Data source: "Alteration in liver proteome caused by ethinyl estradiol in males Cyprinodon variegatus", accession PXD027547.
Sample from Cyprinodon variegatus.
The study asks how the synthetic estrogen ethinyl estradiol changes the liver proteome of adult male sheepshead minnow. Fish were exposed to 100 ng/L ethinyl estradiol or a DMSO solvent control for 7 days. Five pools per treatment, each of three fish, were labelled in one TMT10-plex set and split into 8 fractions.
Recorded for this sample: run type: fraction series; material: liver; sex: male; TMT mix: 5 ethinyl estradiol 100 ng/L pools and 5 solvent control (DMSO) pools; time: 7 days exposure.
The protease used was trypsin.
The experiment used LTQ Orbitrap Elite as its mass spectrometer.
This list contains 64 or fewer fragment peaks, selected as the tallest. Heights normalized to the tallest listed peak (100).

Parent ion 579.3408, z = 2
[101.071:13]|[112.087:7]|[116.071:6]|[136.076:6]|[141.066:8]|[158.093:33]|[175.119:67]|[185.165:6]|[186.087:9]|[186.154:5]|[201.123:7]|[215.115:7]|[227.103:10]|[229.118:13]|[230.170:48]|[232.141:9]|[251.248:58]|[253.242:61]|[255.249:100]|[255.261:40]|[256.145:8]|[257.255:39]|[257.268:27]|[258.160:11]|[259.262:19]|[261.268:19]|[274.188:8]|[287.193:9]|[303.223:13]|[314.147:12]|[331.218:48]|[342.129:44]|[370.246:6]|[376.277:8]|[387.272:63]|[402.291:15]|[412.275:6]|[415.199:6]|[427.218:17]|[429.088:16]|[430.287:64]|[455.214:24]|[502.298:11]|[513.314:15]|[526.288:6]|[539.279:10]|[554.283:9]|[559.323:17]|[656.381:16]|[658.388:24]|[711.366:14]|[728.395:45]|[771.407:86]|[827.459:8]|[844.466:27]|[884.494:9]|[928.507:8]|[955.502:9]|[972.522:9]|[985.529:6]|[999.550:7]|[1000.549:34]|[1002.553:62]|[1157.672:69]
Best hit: (+229.16)-TVPEDLVR, 99%
Monoisotopic mass: 1156.6655 Da; Bonds covered: 6 of 7; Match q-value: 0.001; Protein: Pre-mRNA-processing factor 19 (A0A3Q2CVW4); Position in protein: 194-201; Residues whose order the peaks leave open: P3-E4
Interpreted peaks: Imm-R-17 112.087, y1-17 158.093, y1 175.119, intact tag 230.170, y2 274.188, a1 303.223, b1 331.218, int(PED) 342.129, y3-17 370.246, y3 387.272, a2 402.291, b2-18 412.275, b2 430.287, int(PEDL) 455.214, y4 502.298, int(PEDLV) 554.283, b4 656.381, y6-17 711.366, y6 728.395, b5 771.407, y7 827.459, b6 884.494, prec 1157.672